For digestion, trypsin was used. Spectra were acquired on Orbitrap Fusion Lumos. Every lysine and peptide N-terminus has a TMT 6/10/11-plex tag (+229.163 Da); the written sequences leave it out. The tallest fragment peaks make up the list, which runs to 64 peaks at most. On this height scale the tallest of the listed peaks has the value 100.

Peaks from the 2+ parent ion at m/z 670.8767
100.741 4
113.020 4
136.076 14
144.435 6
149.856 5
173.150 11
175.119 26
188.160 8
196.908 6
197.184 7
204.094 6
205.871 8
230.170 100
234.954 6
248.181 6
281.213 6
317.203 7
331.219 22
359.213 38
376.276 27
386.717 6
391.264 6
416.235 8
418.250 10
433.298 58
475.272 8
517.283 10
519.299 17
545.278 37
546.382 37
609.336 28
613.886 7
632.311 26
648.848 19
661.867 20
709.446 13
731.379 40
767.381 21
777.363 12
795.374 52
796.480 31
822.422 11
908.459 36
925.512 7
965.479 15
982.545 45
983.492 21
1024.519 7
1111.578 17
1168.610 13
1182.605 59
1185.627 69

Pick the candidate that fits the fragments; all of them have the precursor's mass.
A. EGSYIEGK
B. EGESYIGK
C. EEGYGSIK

B. b and y ions matched to peaks: 8 for A, 14 for B and 6 for C.

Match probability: 99%
Matched peaks: whole tag 230.17 | y2 433.30 | b5 795.37 | y7 982.55 | b1 359.21 | b3 545.28 | y3 546.38 | b6 908.46 | y5 796.48 | y1 376.28 | b4 632.31 | a1 331.22 | a5 767.38 | precursor-18^2 661.87 | b7 965.48 | imm(Y) 136.08 | y4 709.45 | b5-18 777.36 | a3 517.28 | b2 416.24 | y6 925.51